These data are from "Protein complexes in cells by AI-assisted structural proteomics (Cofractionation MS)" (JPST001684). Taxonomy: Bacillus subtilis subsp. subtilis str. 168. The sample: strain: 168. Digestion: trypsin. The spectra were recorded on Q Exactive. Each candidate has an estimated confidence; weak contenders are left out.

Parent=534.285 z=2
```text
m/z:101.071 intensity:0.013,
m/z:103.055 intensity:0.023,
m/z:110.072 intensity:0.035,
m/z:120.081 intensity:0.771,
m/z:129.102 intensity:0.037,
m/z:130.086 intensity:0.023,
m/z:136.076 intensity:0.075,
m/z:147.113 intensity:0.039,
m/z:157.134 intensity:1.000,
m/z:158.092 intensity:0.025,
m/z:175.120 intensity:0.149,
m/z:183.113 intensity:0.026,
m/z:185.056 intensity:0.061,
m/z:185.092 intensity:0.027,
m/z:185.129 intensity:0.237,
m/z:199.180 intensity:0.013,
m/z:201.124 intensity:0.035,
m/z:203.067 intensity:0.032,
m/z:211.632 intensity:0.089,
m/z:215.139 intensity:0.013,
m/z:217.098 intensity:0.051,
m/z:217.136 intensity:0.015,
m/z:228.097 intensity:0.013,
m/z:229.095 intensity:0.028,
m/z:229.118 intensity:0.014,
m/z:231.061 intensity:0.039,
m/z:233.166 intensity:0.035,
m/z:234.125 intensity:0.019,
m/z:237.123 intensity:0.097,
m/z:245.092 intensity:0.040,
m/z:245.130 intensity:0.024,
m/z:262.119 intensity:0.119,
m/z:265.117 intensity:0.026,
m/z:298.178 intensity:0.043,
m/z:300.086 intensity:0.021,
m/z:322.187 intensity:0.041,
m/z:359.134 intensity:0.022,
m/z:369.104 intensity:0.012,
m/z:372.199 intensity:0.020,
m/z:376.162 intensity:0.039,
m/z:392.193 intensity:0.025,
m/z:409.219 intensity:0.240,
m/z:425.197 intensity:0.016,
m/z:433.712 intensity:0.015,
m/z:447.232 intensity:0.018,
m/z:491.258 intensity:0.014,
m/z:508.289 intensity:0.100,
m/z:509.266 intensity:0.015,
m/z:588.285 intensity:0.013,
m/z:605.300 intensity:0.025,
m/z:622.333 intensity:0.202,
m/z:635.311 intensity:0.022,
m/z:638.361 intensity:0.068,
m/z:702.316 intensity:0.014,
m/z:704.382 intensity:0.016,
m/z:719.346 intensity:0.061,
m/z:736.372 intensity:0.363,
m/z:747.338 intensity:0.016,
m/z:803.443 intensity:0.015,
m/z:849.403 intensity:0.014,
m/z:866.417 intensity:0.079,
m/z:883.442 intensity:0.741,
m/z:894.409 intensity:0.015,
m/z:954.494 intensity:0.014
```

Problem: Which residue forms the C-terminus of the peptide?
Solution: Residue: arginine (R).

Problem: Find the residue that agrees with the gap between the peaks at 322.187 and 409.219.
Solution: The separation is 87.032, consistent with serine (S) at residue mass 87.032.

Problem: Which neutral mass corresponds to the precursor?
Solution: Subtract 1.00728 from the m/z and multiply the result by 2: 1066.555 Da.

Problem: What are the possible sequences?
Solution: AIFNNVSFR
Assignment confidence: 0.99

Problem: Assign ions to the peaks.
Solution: 120.081 is Imm-F | 157.134 is a2 | 158.092 is y1-NH3 | 175.120 is y1 | 185.129 is b2 | 229.095 is internal NN | 234.125 is internal FN-CO | 262.119 is internal FN | 322.187 is y2 | 376.162 is internal FNN | 392.193 is y3-NH3 | 409.219 is y3 | 433.712 is y7-NH3²⁺ | 491.258 is y4-NH3 | 508.289 is y4 | 605.300 is y5-NH3 | 622.333 is y5 | 719.346 is y6-NH3 | 736.372 is y6 | 866.417 is y7-NH3 | 883.442 is y7

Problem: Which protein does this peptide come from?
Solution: Uncharacterized ABC transporter ATP-binding protein YfmM (yfmM, O34512), residues 17 to 25.

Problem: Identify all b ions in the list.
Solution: b2.

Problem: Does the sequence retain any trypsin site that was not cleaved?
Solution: No missed cleavages.

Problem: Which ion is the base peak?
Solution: The ion a2 gives the peak at m/z 157.134; it corresponds to the first 2 residues (AI), charge 1+, minus CO.